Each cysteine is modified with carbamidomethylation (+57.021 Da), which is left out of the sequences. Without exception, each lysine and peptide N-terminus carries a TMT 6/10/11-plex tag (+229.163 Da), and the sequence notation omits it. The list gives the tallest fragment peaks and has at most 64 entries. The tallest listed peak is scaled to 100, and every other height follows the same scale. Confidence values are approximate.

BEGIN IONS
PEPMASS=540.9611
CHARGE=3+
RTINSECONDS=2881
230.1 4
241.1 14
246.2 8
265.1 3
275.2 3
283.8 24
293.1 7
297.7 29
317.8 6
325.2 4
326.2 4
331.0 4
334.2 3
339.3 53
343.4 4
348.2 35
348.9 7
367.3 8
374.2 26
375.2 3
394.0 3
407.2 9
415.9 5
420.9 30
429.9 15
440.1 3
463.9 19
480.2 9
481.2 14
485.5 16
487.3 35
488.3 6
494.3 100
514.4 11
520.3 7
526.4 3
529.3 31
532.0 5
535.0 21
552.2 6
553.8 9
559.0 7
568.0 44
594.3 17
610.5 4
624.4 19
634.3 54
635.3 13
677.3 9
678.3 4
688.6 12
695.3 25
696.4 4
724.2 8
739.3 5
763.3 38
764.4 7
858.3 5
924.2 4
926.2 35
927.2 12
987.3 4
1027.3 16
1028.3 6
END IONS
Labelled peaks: 494.3 = b6(2+); 634.3 = y5; 339.3 = a1 or b4-H2O(2+); 568.0 = b7(2+); 763.3 = y6; 487.3 = y4; 348.2 = b4(2+); 420.9 = b5-H2O(2+); 297.7 = b3(2+); 374.2 = y3; 695.3 = b4; 535.0 = prec-H2O(3+); 463.9 = y7(2+); 624.4 = b8(2+); 594.3 = b3; 429.9 = b5(2+); 241.1 = b2(2+); 481.2 = b2; 635.3 = y5+i; 688.6 = b9(2+); 514.4 = y8(2+); 677.3 = b4-H2O; 246.2 = y2; 367.3 = b1; 764.4 = y6+i; 488.3 = y4+i; 317.8 = y5(2+); 858.3 = b5; 696.4 = b4+i; 375.2 = y3+i
Interpretation: HNLTYEFLQAR
Reliability: 99%
Modifications: only the fixed ones; Molecular formula: C71[13C]4H114N19[15N]O20; Error: -0.5 ppm; Intensity explained: 71%; Source protein: H(+)/Cl(-) exchange transporter 6 (CLCN6, P51797); Organism: Homo sapiens

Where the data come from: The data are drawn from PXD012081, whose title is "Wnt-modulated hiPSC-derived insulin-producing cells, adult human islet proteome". The sample derives from Homo sapiens. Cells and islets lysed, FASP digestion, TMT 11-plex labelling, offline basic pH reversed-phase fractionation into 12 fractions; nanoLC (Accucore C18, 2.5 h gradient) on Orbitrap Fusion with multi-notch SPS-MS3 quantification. Sample details: run type: fraction series; material: hiPSC-derived pancreatic endocrine cells and adult pancreatic islets (mixed in TMT pool); extract: basic pH reversed-phase peptide fraction. enzyme=trypsin. The measurements used Orbitrap Fusion as the mass spectrometer and CID for fragmentation. The fragment scans are low resolution (about ±0.5 m/z).